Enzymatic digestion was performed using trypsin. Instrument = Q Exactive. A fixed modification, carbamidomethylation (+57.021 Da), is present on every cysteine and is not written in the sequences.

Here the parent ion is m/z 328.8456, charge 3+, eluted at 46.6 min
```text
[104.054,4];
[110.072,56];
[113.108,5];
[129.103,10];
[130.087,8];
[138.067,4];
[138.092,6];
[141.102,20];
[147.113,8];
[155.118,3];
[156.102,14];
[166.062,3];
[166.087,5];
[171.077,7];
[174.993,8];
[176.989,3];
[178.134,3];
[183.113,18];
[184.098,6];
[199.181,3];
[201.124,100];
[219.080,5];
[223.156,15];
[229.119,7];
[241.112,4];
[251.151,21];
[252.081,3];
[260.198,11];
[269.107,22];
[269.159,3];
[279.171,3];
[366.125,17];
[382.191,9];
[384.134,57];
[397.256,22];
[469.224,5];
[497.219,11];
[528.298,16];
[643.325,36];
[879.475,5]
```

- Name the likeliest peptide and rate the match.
  DLIDMHLK
Probability: 99%

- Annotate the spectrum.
  immonium M 104.05; immonium H 110.07; y1-18 129.10; y1-17 130.09; y1 147.11; a2 201.12; internal HL-28 223.16; b2 229.12; internal MH-28 241.11; internal HL 251.15; y2 260.20; internal MH 269.11; internal MHL 382.19; internal DMH 384.13; y3 397.26; internal IDMH 497.22; y4 528.30; y5 643.33